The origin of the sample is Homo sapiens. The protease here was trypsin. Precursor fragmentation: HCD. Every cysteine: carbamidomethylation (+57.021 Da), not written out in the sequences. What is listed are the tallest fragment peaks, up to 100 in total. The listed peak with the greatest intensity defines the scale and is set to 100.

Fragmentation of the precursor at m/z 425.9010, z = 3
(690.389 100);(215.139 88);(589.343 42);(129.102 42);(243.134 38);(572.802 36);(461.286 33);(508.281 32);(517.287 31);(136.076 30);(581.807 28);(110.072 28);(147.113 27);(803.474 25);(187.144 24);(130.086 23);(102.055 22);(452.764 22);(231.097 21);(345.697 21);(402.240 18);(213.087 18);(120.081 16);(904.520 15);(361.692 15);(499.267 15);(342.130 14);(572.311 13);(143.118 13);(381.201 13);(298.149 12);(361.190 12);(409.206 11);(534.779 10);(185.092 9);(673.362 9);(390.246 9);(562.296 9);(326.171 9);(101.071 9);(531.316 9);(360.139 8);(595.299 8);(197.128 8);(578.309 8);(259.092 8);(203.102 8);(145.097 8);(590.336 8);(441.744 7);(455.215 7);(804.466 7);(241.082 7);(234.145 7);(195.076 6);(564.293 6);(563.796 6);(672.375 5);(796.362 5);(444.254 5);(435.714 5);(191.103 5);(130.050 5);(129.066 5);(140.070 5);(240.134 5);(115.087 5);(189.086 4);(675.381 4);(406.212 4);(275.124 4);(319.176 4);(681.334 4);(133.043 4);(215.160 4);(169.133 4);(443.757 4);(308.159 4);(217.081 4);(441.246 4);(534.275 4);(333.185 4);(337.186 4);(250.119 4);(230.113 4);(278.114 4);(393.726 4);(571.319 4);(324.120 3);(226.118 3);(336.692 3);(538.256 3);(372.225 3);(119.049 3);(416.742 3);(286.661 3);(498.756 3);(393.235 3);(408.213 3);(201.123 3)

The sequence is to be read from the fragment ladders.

With m/z 425.9010 and charge 3+, the precursor has a neutral mass of 1274.681 Da.

From a start of water plus a proton (19.018), the y ions read from the C-terminal end:
y1 147.113: +128.095 = K
y2 234.145: +87.032 = S
y3 390.246: +156.101 = R
y4 461.286: +71.040 = A
y5 589.343: +128.057 = Q
y6 690.389: +101.046 = T
y7 803.474: +113.085 = L/I
y8 904.520: +101.046 = T
Interval from the last y ion to the full peptide (MH+): 371.17 = a gap, not read here

Result: <371.17>TLTQARSK, incomplete where a mass is shown. Mass does not tell L from I, so L stands for either.

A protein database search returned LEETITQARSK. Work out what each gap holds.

LEE accounts for the 371.17 gap (calc. 371.169).
Peptide mass: 1274.683 Da (calculated).

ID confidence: secure, 99%
Fragment matches:
101.071 imm. Q
102.055 imm. E
129.102 y1-H2O
130.086 y1-NH3
147.113 y1
203.102 internal-ET-CO
213.087 internal-ET-H2O
215.139 a2
230.113 internal-TQ
231.097 internal-ET
234.145 y2
241.082 internal-EE-H2O
243.134 b2
259.092 internal-EE
286.661 y5-NH3++
336.692 y6-H2O++
337.186 y6-NH3++
342.130 internal-EET-H2O
345.697 y6++
360.139 internal-EET
390.246 y3
393.235 y7-H2O++
393.726 y7-NH3++
402.240 y7++
443.757 y8-H2O++
444.254 y4-NH3
452.764 y8++
455.215 b4-H2O
461.286 y4
508.281 y9-H2O++
517.287 y9++
572.311 y5-NH3
572.802 y10-H2O++
581.807 y10++
589.343 y5
672.375 y6-H2O
673.362 y6-NH3
690.389 y6
803.474 y7
904.520 y8